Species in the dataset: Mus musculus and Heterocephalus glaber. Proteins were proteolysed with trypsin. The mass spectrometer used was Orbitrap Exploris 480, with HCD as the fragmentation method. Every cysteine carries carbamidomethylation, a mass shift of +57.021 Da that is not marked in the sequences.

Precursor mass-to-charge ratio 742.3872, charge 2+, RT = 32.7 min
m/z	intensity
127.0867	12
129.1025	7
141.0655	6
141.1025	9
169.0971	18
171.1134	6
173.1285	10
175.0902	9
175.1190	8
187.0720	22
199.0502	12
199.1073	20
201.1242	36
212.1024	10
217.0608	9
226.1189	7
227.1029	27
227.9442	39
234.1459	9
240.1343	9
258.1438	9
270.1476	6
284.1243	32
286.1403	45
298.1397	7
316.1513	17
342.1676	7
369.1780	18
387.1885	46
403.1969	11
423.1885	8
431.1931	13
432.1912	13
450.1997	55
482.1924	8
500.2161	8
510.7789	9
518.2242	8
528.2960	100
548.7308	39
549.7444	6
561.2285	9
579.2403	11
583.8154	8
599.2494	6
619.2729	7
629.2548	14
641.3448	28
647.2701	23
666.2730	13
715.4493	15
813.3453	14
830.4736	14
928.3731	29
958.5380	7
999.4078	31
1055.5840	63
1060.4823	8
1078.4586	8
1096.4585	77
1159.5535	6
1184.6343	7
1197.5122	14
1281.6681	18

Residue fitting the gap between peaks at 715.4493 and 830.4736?
Here the gap is 115.0243, a match for aspartate (D) with its residue mass of 115.0269.

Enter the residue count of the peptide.
Length: 13 residues.

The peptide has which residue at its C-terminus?
Arginine, symbol R.

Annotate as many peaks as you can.
175.12 (y1 +R); 715.45 (y6); 830.47 (y7 +D); 958.54 (y8 +Q); 1055.58 (y9 +P); 528.30 (y9²⁺); 1184.63 (y10 +E); 641.34 (y11²⁺ +P); 583.82 (y10-H2O²⁺); 175.09 (a2)

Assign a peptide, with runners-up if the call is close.
  AMPEPQDGELKIR (near certain)

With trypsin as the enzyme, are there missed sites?
1, C-terminal to K11.